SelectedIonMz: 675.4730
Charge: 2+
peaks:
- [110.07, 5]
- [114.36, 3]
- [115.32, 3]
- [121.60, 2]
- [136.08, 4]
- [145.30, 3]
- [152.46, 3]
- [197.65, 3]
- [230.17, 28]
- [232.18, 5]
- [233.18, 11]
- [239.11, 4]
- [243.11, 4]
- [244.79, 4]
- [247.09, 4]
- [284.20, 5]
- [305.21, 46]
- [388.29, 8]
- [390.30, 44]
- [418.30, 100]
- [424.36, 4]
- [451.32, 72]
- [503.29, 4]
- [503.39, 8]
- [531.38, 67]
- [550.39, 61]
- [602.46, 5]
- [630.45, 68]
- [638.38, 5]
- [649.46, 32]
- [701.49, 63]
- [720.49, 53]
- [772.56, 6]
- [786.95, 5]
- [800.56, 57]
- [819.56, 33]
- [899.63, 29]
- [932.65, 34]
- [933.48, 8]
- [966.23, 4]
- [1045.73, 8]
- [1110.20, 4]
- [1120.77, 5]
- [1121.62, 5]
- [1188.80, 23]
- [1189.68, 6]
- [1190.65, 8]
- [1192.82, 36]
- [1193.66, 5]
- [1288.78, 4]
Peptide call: (tmtpro)-ILVAVVK(tmtpro)
Posterior probability: 0.98
Other contenders: none
PTMs: a TMTpro tag on the N-terminus and a TMTpro tag on K7
Molecular formula: C52[13C]14H118N10[15N]4O14
Monoisotopic mass: 1348.9303 Da
Precursor error: +0.8 ppm
Explained intensity: 78%
Bonds covered: 6 of 6
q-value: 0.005
Residues the ladder does not order: none
What each peak is:
284.20,internal LVA
305.21,cleaved tag
390.30,a1
418.30,b1
451.32,y1
503.39,a2
531.38,b2
550.39,y2
602.46,a3
630.45,b3
649.46,y3
701.49,b4
720.49,y4
772.56,a5
800.56,b5
819.56,y5
899.63,b6
932.65,y6

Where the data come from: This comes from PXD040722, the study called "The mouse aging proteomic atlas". Source species: Mus musculus. Conditions of this sample: strain: C57BL/6J; genotype: wild type; mixed in run: ages 6, 15, 24 and 30 months. enzyme=trypsin. Run on Orbitrap Fusion Lumos.